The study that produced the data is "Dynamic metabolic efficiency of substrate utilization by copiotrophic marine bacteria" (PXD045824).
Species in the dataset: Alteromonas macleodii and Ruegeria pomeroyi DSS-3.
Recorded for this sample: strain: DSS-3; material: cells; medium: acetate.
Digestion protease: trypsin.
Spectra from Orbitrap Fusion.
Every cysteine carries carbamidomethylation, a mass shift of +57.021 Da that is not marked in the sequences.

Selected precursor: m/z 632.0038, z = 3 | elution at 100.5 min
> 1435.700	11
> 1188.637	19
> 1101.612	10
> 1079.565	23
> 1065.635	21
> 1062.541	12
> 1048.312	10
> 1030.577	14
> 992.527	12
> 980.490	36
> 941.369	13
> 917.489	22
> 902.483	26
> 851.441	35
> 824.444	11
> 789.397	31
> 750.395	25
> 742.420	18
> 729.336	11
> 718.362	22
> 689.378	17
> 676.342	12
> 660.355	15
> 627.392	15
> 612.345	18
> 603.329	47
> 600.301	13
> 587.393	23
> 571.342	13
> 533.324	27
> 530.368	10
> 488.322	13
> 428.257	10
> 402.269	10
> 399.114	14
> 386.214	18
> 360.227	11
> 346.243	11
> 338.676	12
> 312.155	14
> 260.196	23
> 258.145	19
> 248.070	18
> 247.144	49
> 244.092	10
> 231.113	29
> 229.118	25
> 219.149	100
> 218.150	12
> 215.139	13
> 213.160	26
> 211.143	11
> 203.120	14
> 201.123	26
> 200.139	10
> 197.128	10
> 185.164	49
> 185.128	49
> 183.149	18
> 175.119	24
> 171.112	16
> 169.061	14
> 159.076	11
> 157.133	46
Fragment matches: no assignments
Candidate sequences: no peptide assigned